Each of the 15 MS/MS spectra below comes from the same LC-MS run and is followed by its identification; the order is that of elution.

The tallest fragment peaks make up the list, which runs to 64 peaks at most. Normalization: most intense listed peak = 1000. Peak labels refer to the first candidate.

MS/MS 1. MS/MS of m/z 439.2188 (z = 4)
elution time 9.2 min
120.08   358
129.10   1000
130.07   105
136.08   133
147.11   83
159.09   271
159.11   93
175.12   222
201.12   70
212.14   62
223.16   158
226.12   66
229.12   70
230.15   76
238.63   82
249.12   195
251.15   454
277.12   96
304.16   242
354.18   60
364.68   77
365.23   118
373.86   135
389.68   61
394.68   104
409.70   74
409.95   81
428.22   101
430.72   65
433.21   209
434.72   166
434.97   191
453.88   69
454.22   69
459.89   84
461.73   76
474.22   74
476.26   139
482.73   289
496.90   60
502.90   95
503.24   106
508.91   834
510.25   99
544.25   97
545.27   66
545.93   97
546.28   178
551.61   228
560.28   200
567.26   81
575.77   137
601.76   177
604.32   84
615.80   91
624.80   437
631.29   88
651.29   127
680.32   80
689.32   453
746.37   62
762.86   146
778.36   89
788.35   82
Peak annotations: 147.11 -> y1 | 778.36 -> y6 | 389.68 -> y6 2+ | 482.73 -> y8 2+ | 575.77 -> y9 2+ | 251.15 -> b2 | 476.26 -> b4 | 238.63 -> b4 2+ | 604.32 -> b5 | 129.10 -> y1-H2O | 474.22 -> y8-NH3 2+ | 567.26 -> y9-NH3 2+ | 631.29 -> y10-NH3 2+ | 223.16 -> a2 | 434.72 -> precursor-H2O 4+ | 434.97 -> precursor-NH3 4+ | 354.18 -> internal-PQQ | 159.09 -> imm W
Top hit: HLPQQWSVDHNHQK
Estimated probability: 0.90
Error: +0.9 ppm | Bond coverage: 6 of 13 | Organism: Mus musculus

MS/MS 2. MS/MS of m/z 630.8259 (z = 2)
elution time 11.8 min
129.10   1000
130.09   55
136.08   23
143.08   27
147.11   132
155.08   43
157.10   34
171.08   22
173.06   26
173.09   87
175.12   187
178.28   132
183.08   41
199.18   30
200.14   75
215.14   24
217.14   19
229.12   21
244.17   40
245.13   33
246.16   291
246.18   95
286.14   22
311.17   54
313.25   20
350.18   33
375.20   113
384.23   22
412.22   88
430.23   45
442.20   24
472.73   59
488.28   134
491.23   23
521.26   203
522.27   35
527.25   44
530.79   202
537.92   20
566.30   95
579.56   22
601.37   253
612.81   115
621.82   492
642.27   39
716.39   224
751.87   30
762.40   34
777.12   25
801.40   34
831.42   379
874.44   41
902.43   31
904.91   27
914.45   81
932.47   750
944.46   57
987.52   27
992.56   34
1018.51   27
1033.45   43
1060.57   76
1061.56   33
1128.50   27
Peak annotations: 175.12 -> y1 | 246.16 -> y2 | 375.20 -> y3 | 488.28 -> y4 | 601.37 -> y5 | 716.39 -> y6 | 831.42 -> y7 | 932.47 -> y8 | 1060.57 -> y9 | 530.79 -> y9 2+ | 566.30 -> y10 2+ | 430.23 -> b4 | 914.45 -> y8-H2O | 522.27 -> y9-NH3 2+ | 183.08 -> b2-H2O | 311.17 -> b3-H2O | 412.22 -> b4-H2O | 527.25 -> b5-H2O | 642.27 -> b6-H2O | 173.09 -> a2 | 621.82 -> precursor-H2O 2+ | 200.14 -> internal-AK | 229.12 -> internal-DL
Top hit: EAKTDDLLEAR
Estimated probability: 0.99
Error: +1.2 ppm | Bond coverage: 10 of 10 | Organism: Mus musculus

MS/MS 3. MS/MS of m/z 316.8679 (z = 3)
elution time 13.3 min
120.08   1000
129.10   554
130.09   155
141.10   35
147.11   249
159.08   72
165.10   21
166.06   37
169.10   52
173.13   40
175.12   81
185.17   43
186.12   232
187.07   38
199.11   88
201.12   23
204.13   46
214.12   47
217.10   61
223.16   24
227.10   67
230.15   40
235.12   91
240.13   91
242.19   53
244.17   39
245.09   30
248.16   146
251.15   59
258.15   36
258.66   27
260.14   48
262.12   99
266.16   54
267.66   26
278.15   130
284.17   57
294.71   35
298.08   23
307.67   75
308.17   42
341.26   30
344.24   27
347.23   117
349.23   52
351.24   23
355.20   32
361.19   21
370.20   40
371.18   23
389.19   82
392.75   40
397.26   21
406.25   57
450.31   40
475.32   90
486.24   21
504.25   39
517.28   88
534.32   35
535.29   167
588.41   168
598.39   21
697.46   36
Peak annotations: 147.11 -> y1 | 248.16 -> y2 | 347.23 -> y3 | 475.32 -> y4 | 588.41 -> y5 | 294.71 -> y5 2+ | 344.24 -> y6 2+ | 262.12 -> b2 | 361.19 -> b3 | 129.10 -> y1-H2O | 130.09 -> y1-NH3 | 230.15 -> y2-H2O | 392.75 -> y7-NH3 2+ | 245.09 -> b2-NH3 | 173.13 -> internal-VT-CO | 186.12 -> internal-NV-CO | 201.12 -> internal-VT | 214.12 -> internal-NV | 242.19 -> internal-LK | 341.26 -> internal-VLK | 120.08 -> imm F
Top hit: FNVLKVTK
Estimated probability: 0.99
Error: +1.5 ppm | Bond coverage: 6 of 7

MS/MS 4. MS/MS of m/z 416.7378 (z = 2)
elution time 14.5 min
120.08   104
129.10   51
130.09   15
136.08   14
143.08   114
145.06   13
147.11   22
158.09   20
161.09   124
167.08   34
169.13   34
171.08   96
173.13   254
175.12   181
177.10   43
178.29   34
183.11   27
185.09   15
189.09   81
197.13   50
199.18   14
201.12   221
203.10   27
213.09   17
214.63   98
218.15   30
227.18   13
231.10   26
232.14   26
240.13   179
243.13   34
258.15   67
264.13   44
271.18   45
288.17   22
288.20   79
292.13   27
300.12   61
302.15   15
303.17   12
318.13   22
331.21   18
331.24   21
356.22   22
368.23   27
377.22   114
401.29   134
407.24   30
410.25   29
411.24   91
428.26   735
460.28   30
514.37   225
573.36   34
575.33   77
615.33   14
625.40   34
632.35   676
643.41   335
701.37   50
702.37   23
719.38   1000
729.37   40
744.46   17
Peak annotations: 175.12 -> y1 | 232.14 -> y2 | 331.21 -> y3 | 428.26 -> y4 | 214.63 -> y4 2+ | 575.33 -> y5 | 288.17 -> y5 2+ | 632.35 -> y6 | 719.38 -> y7 | 201.12 -> b2 | 258.15 -> b3 | 158.09 -> y1-NH3 | 410.25 -> y4-H2O | 411.24 -> y4-NH3 | 615.33 -> y6-NH3 | 701.37 -> y7-H2O | 183.11 -> b2-H2O | 240.13 -> b3-H2O | 173.13 -> a2 | 145.06 -> internal-SG | 169.13 -> internal-PV-CO | 197.13 -> internal-PV | 292.13 -> internal-SGF | 302.15 -> internal-GFP | 120.08 -> imm F
Top hit: ISGFPVGR
Estimated probability: 0.99
Error: +0.9 ppm | Bond coverage: 7 of 7 | Organism: Mus musculus

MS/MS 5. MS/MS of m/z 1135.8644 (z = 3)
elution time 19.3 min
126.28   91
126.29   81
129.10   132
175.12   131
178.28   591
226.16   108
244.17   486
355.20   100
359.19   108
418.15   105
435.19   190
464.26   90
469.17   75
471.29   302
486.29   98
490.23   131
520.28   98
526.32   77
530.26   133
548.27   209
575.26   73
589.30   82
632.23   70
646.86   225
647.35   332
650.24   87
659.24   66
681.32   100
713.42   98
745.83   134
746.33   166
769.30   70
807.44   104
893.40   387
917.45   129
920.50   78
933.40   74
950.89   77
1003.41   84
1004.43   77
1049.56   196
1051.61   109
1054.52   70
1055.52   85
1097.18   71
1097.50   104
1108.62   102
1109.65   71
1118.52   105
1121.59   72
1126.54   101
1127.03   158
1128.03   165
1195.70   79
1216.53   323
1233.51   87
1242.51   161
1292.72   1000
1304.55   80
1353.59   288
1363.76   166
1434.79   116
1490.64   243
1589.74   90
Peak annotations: 244.17 -> y2 | 486.29 -> y4 | 713.42 -> y6 | 1051.61 -> y9 | 526.32 -> y9 2+ | 1108.62 -> y10 | 1292.72 -> y12 | 646.86 -> y12 2+ | 1363.76 -> y13 | 1434.79 -> y14 | 418.15 -> b4 | 769.30 -> b7 | 1242.51 -> b11 | 950.89 -> b17 2+ | 129.10 -> y1-H2O | 226.16 -> y2-H2O | 355.20 -> y3-H2O | 650.24 -> b6-H2O | 359.19 -> internal-ETK | 659.24 -> internal-PSC(cam)GQE
Top hit: DSNTSYTETKDPSC(cam)GQEAAAPSGPQLQVLEPK
Estimated probability: 0.90
Error: +1.0 ppm | Bond coverage: 12 of 31 | Organism: Mus musculus

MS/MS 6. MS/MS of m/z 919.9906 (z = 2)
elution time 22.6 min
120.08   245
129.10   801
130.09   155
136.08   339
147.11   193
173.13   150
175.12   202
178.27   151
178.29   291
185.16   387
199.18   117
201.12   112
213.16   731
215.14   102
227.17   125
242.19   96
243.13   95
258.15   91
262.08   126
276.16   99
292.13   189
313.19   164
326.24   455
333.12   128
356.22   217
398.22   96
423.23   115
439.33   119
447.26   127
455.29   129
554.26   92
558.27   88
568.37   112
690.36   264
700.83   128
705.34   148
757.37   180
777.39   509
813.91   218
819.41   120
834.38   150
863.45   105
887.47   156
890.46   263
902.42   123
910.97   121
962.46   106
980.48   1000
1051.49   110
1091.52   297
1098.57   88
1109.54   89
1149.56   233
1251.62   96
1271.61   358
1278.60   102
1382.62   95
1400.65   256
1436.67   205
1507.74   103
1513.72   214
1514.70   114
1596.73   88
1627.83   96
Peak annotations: 147.11 -> y1 | 276.16 -> y2 | 423.23 -> y3 | 554.26 -> y4 | 980.48 -> y8 | 1271.61 -> y10 | 1400.65 -> y11 | 700.83 -> y11 2+ | 1513.72 -> y12 | 757.37 -> y12 2+ | 813.91 -> y13 2+ | 863.45 -> y14 2+ | 213.16 -> b2 | 326.24 -> b3 | 439.33 -> b4 | 568.37 -> b5 | 129.10 -> y1-H2O | 130.09 -> y1-NH3 | 258.15 -> y2-H2O | 962.46 -> y8-H2O | 1091.52 -> y9-NH3 | 1382.62 -> y11-H2O | 185.16 -> a2 | 910.97 -> precursor-H2O 2+ | 199.18 -> internal-IL-CO | 215.14 -> internal-LE-CO | 227.17 -> internal-IL | 243.13 -> internal-LE | 292.13 -> internal-YQ | 313.19 -> internal-PSK | 356.22 -> internal-ILE | 455.29 -> internal-VILE | 120.08 -> imm F | 136.08 -> imm Y
Top hit: IVILEYQPSKNMFEK
Estimated probability: 0.99
Error: +1.0 ppm | Bond coverage: 10 of 14 | Organism: Mus musculus

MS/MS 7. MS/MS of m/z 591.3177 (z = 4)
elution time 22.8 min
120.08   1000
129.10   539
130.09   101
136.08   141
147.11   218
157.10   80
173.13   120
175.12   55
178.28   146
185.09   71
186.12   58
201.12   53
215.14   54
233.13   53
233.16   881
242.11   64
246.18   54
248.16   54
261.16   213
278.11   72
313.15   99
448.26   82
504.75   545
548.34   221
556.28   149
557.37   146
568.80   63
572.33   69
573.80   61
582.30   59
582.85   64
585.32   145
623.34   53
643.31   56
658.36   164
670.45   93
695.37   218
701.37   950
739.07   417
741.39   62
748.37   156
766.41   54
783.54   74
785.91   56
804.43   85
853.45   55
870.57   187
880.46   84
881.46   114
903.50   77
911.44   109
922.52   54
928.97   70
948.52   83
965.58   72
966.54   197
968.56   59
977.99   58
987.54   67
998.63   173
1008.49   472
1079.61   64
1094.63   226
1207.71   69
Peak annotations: 147.11 -> y1 | 246.18 -> y2 | 448.26 -> y4 | 748.37 -> y7 | 911.44 -> y8 | 1008.49 -> y9 | 504.75 -> y9 2+ | 568.80 -> y10 2+ | 572.33 -> y15 3+ | 922.52 -> y16 2+ | 658.36 -> y17 3+ | 701.37 -> y18 3+ | 739.07 -> y19 3+ | 261.16 -> b2 | 129.10 -> y1-H2O | 130.09 -> y1-NH3 | 233.16 -> a2 | 120.08 -> imm F | 136.08 -> imm Y
Top hit: FLEEEVRPLLKPYGNEMAVK
Estimated probability: 0.99
Error: +0.6 ppm | Bond coverage: 12 of 19 | Organism: Mus musculus
Another precursor seems to contribute: SPGASLLPVLTK, charge 2, m/z 591.86; its peaks: 185.09 -> b2 | 242.11 -> b3 | 313.15 -> b4 | 557.37 -> y5 | 670.45 -> y6 | 783.54 -> y7 | 870.57 -> y8 | 998.63 -> y10

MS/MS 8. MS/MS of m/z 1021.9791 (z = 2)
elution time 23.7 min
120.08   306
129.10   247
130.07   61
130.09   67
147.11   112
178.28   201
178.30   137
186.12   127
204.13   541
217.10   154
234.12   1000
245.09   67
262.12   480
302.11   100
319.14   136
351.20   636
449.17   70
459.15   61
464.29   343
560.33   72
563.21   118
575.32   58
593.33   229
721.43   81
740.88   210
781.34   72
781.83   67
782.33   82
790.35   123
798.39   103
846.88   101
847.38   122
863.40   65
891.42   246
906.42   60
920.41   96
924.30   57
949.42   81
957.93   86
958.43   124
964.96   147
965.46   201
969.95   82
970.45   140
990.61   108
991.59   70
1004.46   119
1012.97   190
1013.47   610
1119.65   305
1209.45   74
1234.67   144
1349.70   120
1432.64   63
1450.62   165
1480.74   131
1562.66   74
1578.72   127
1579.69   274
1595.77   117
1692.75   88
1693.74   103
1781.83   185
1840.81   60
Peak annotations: 147.11 -> y1 | 204.13 -> y2 | 351.20 -> y3 | 464.29 -> y4 | 593.33 -> y5 | 721.43 -> y6 | 990.61 -> y8 | 1119.65 -> y9 | 560.33 -> y9 2+ | 1234.67 -> y10 | 1349.70 -> y11 | 1480.74 -> y12 | 740.88 -> y12 2+ | 1595.77 -> y13 | 798.39 -> y13 2+ | 1781.83 -> y15 | 891.42 -> y15 2+ | 964.96 -> y16 2+ | 262.12 -> b2 | 319.14 -> b3 | 563.21 -> b5 | 924.30 -> b8 | 1209.45 -> b10 | 1450.62 -> b12 | 1692.75 -> b14 | 846.88 -> b14 2+ | 920.41 -> b15 2+ | 129.10 -> y1-H2O | 130.09 -> y1-NH3 | 186.12 -> y2-H2O | 575.32 -> y5-H2O | 245.09 -> b2-NH3 | 1562.66 -> b13-NH3 | 781.83 -> b13-NH3 2+ | 234.12 -> a2 | 1012.97 -> precursor-H2O 2+ | 1013.47 -> precursor-NH3 2+ | 449.17 -> internal-FGED | 120.08 -> imm F | 782.33 -> b13-NH3 2+ iso1 | 847.38 -> b14 2+ iso1 | 965.46 -> y16 2+ iso1 | 1693.74 -> b14 iso1
Top hit: NFGEDMDDERLKELFGK
Estimated probability: 0.99
Error: +1.0 ppm | Bond coverage: 16 of 16 | Organism: Mus musculus

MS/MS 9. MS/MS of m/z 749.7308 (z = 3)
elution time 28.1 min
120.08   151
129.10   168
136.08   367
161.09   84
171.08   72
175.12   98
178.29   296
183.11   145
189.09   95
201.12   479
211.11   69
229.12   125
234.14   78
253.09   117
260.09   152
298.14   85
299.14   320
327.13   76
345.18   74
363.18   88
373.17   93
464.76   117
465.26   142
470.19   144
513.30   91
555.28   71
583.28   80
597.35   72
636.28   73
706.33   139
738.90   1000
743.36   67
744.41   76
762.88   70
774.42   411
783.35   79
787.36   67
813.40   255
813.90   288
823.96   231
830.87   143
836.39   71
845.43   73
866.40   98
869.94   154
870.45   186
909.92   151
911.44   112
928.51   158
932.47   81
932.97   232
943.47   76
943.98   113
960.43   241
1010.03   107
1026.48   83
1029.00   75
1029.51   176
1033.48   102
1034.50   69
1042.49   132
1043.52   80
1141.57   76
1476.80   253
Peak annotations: 234.14 -> y2 | 1476.80 -> y13 | 738.90 -> y13 2+ | 774.42 -> y14 2+ | 823.96 -> y15 2+ | 1010.03 -> y19 2+ | 229.12 -> b2 | 129.10 -> y1-H2O | 211.11 -> b2-H2O | 298.14 -> b3-H2O | 470.19 -> b5-H2O | 583.28 -> b6-H2O | 201.12 -> a2 | 260.09 -> internal-SDG | 373.17 -> internal-SDGI | 136.08 -> imm Y
Top hit: EVSDGIVAPGYEEEALKILSK
Estimated probability: 0.90
Error: +1.1 ppm | Bond coverage: 5 of 20 | Organism: Mus musculus

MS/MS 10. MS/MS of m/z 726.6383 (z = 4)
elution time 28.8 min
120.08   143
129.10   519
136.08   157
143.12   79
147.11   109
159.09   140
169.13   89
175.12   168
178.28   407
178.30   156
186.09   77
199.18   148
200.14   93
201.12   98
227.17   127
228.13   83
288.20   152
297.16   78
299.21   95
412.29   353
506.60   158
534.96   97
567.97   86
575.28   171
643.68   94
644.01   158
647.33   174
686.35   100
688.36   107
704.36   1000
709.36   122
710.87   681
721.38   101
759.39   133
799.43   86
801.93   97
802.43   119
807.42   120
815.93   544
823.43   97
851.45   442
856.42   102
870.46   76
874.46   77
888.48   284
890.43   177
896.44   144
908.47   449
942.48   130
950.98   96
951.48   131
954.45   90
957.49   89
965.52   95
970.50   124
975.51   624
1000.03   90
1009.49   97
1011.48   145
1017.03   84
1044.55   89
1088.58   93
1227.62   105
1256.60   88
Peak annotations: 175.12 -> y1 | 288.20 -> y2 | 647.33 -> y5 | 704.36 -> y6 | 888.48 -> y8 | 975.51 -> y9 | 299.21 -> b3 | 412.29 -> b4 | 710.87 -> b14 2+ | 759.39 -> b15 2+ | 506.60 -> b15 3+ | 815.93 -> b16 2+ | 851.45 -> b17 2+ | 567.97 -> b17 3+ | 908.47 -> b18 2+ | 643.68 -> b19 3+ | 686.35 -> y6-H2O | 799.43 -> y7-H2O | 870.46 -> y8-H2O | 957.49 -> y9-H2O | 807.42 -> b16-NH3 2+ | 1000.03 -> b20-NH3 2+ | 143.12 -> a2 | 186.09 -> internal-AN | 200.14 -> internal-NL-CO | 201.12 -> internal-LS | 228.13 -> internal-NL | 644.01 -> b19 3+ iso1
Top hit: GLKIPGLEHASMEGPIANLSALGTEELR
Estimated probability: 0.90
Error: +0.6 ppm | Bond coverage: 13 of 27 | Organism: Mus musculus

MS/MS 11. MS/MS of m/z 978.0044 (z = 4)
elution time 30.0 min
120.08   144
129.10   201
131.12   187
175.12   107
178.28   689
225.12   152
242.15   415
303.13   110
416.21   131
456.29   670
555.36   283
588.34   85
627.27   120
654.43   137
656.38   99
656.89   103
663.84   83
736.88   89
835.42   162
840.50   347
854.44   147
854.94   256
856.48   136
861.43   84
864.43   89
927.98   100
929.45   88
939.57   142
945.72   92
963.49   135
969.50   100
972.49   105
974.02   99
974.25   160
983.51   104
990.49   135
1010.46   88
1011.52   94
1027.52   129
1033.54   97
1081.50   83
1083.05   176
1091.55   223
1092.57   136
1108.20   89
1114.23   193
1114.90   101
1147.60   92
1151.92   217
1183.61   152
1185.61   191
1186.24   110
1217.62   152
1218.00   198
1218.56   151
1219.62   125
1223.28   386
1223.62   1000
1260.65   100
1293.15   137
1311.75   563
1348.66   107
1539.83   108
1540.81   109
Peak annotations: 588.34 -> y5 | 861.43 -> y8 | 990.49 -> y9 | 1348.66 -> y12 | 835.42 -> y15 2+ | 1027.52 -> y19 2+ | 1091.55 -> y20 2+ | 1183.61 -> y22 2+ | 1223.28 -> y33 3+ | 242.15 -> b2 | 736.88 -> b12 2+ | 129.10 -> y1-H2O | 1083.05 -> y20-NH3 2+ | 225.12 -> b2-NH3 | 416.21 -> internal-KEGT | 120.08 -> imm F | 1223.62 -> y33 3+ iso1
Top hit: LQNTLNEQRVEFAALQEALAHALTEKEGTDQELAK
Estimated probability: 0.90
Error: -0.8 ppm | Bond coverage: 10 of 34 | Organism: Mus musculus

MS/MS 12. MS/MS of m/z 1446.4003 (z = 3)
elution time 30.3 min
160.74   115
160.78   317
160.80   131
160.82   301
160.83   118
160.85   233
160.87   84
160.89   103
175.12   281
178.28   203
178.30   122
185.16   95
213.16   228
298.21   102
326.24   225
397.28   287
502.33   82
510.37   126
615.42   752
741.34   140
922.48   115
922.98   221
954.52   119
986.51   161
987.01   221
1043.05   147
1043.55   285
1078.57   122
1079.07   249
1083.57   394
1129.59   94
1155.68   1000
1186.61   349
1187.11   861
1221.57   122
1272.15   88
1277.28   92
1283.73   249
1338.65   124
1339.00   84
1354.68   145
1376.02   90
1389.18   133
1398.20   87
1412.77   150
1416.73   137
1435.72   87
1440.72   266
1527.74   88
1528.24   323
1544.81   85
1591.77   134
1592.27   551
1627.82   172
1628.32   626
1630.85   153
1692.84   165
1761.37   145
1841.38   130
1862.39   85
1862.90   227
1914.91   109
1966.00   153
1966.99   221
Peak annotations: 175.12 -> y1 | 502.33 -> y4 | 615.42 -> y5 | 1155.68 -> y11 | 1283.73 -> y12 | 1412.77 -> y13 | 1630.85 -> y15 | 1966.00 -> y18 | 1627.82 -> y29 2+ | 213.16 -> b2 | 326.24 -> b3 | 397.28 -> b4 | 510.37 -> b5 | 954.52 -> b8 | 1083.57 -> b9 | 922.48 -> b15 2+ | 986.51 -> b16 2+ | 1043.05 -> b17 2+ | 1078.57 -> b18 2+ | 1186.61 -> b20 2+ | 1527.74 -> b26 2+ | 1591.77 -> b27 2+ | 1389.18 -> b24-NH3 2+ | 185.16 -> a2 | 1440.72 -> precursor-NH3 3+ | 298.21 -> internal-LLA | 922.98 -> b15 2+ iso1 | 987.01 -> b16 2+ iso1 | 1043.55 -> b17 2+ iso1 | 1079.07 -> b18 2+ iso1 | 1187.11 -> b20 2+ iso1 | 1628.32 -> y29 2+ iso1 | 1966.99 -> y18 iso1
Top hit: VLLALFC(cam)HEPC(cam)RPLHQLATDSTFSMEQPGGTLDLTLIR
Estimated probability: 0.90
Error: -0.4 ppm | Bond coverage: 18 of 37 | Organism: Mus musculus

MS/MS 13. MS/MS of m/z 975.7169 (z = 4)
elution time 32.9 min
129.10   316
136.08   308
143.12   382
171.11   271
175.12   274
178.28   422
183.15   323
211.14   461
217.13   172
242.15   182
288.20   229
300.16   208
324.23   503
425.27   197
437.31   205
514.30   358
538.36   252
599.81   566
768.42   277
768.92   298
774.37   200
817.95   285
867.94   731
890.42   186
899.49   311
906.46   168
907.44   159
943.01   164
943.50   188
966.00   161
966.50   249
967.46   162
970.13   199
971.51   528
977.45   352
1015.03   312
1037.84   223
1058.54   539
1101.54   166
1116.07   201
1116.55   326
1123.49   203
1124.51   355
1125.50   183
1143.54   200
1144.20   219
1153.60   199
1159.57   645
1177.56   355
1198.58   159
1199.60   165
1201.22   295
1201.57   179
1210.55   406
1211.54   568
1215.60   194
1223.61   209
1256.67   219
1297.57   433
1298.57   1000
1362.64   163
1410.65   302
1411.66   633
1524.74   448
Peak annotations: 175.12 -> y1 | 768.42 -> y13 2+ | 817.95 -> y14 2+ | 899.49 -> y15 2+ | 943.01 -> y16 2+ | 971.51 -> y17 2+ | 1015.03 -> y18 2+ | 1058.54 -> y19 2+ | 1116.07 -> y20 2+ | 1159.57 -> y21 2+ | 1223.61 -> y22 2+ | 1037.84 -> y27 3+ | 1143.54 -> y30 3+ | 171.11 -> b2 | 300.16 -> b3 | 1177.56 -> b11 | 143.12 -> a2 | 136.08 -> imm Y | 768.92 -> y13 2+ iso1
Top hit: GLEATDDSPKYNYQSDSSGSYVFEC(cam)TVATVLALRR
Estimated probability: 0.90
Error: +1.7 ppm | Bond coverage: 16 of 34 | Organism: Mus musculus
Another precursor seems to contribute: LTPLLLSSFSDEMPEIR, charge 2, m/z 974.51; its peaks: 288.20 -> y2 | 425.27 -> b4 | 514.30 -> y4 | 538.36 -> b5 | 1210.55 -> y10 | 1297.57 -> y11 | 1410.65 -> y12

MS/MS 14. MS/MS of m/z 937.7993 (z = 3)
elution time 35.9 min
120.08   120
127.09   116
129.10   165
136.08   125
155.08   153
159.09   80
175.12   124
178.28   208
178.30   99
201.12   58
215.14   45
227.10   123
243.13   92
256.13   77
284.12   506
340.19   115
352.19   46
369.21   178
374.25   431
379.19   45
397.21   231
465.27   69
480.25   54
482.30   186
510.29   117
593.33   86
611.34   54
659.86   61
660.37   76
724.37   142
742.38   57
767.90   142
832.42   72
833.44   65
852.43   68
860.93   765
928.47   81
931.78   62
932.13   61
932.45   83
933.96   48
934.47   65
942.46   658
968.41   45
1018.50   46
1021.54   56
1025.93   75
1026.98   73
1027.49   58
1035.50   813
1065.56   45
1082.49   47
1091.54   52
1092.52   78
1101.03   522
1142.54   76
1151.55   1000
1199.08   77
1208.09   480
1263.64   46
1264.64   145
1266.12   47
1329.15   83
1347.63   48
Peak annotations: 175.12 -> y1 | 374.25 -> y3 | 659.86 -> y11 2+ | 767.90 -> y13 2+ | 832.42 -> y14 2+ | 860.93 -> y15 2+ | 934.47 -> y16 2+ | 1035.50 -> y17 2+ | 1101.03 -> y18 2+ | 1151.55 -> y19 2+ | 1208.09 -> y20 2+ | 1264.64 -> y21 2+ | 1329.15 -> y22 2+ | 155.08 -> b2 | 284.12 -> b3 | 397.21 -> b4 | 510.29 -> b5 | 611.34 -> b6 | 742.38 -> b7 | 1092.52 -> y18-NH3 2+ | 1142.54 -> y19-H2O 2+ | 1199.08 -> y20-H2O 2+ | 379.19 -> b4-H2O | 593.33 -> b6-H2O | 724.37 -> b7-H2O | 127.09 -> a2 | 256.13 -> a3 | 369.21 -> a4 | 482.30 -> a5 | 215.14 -> internal-LT | 227.10 -> internal-PE | 243.13 -> internal-EL | 340.19 -> internal-PEL | 120.08 -> imm F | 159.09 -> imm W | 660.37 -> y11 2+ iso1
Top hit: GPELLTMW(ox)FGESEANVREIFDKAR
Estimated probability: 0.98
Error: +2.2 ppm | Bond coverage: 13 of 23 | Organism: Mus musculus

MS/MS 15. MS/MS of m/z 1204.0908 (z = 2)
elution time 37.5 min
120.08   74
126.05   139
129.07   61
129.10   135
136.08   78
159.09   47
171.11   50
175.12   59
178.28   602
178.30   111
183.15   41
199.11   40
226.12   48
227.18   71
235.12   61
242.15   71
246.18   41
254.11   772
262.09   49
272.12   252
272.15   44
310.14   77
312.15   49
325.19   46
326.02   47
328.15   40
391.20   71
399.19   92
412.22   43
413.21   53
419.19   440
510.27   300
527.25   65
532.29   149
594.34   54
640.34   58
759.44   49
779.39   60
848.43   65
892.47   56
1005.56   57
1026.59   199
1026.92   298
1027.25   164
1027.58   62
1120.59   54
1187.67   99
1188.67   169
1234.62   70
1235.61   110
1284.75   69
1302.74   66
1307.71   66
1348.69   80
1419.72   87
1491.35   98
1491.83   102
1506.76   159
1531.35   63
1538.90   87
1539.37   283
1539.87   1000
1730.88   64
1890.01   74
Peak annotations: 246.18 -> y2 | 779.39 -> y7 | 892.47 -> y8 | 1005.56 -> y9 | 1120.59 -> y10 | 1235.61 -> y11 | 1348.69 -> y12 | 1419.72 -> y13 | 1506.76 -> y14 | 262.09 -> b2 | 129.10 -> y1-H2O | 1730.88 -> y16-NH3
Top hit: C(cam)TPTEAQLSAIDDLIDSMSLVK
Estimated probability: 0.90
Error: +0.5 ppm | Bond coverage: 10 of 21 | Organism: Mus musculus

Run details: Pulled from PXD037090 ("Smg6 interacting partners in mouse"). The sample material stems from Mus musculus. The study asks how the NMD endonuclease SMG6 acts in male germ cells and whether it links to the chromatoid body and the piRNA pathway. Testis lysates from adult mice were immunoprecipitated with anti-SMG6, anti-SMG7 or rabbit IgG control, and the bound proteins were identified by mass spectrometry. Conditions of this sample: material: chromatoid body from testis; genotype: Smg6 germ-cell conditional knockout (Ngn3-Cre); extract: DDX4 immunoprecipitation (chromatoid body isolation). Proteins were proteolysed with trypsin. Which instrument and fragmentation? LTQ Orbitrap Elite and HCD.